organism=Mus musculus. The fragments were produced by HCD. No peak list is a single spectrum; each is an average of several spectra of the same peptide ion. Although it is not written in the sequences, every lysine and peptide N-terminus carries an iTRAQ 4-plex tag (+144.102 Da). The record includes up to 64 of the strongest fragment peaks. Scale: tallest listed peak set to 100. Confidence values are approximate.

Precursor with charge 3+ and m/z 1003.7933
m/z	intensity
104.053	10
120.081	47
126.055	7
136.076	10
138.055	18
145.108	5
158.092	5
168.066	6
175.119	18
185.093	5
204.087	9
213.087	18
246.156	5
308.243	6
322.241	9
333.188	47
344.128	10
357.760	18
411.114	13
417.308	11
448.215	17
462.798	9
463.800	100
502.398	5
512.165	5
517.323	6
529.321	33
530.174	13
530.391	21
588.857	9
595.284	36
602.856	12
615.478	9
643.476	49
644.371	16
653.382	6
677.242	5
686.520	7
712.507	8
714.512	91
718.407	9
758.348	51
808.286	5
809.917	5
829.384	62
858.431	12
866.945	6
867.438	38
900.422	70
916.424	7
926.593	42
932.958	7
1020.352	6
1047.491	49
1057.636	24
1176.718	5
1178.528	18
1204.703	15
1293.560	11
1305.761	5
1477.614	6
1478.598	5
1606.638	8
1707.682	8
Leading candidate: KILAPDMFTES(+79.97)DDMFAAYFDSAR
How sure: fairly high
Close rivals: KILAPDMFT(+79.97)ESDDMFAAYFDSAR (very low)
Positional isomers that this scan does not fully resolve.
PTMs: phosphorylation on S11 | Formula: C126[13C]6H198N29[15N]2O43PS2 | Share of listed intensity explained: 87% | Bond coverage: 19 of 22
Fragment matches for the first candidate: 175.119 -> y1 | 246.156 -> y2 | 333.188 -> y3 | 448.215 -> y4 | 595.284 -> y5 | 758.348 -> y6 | 829.384 -> y7 | 900.422 -> y8 | 1047.491 -> y9 | 1178.528 -> y10 | 1293.560 -> y11 | 417.308 -> b1 | 530.391 -> b2 | 643.476 -> b3 | 322.241 -> b3^2+ | 714.512 -> b4 | 357.760 -> b4^2+ | 926.593 -> b6 | 463.800 -> b6^2+ | 1057.636 -> b7 | 529.321 -> b7^2+ | 1204.703 -> b8 | 602.856 -> b8^2+ | 1305.761 -> b9 | 653.382 -> b9^2+ | 916.424 -> b13^2+ | 158.092 -> y1-17 | 1477.614 -> y13-98 | 1606.638 -> y14-98 | 644.371 -> b9-18^2+ | 809.917 -> b12-98^2+ | 867.438 -> b13-98^2+ | 932.958 -> b14-98^2+ | 502.398 -> a2 | 615.478 -> a3 | 686.520 -> a4 | 1176.718 -> a8 | 185.093 -> int. PD-28 | 213.087 -> int. PD | 344.128 -> int. PDM | 104.053 -> immonium M | 120.081 -> immonium F | 136.076 -> immonium Y | 145.108 -> whole tag | 1478.598 -> y13-98 isotope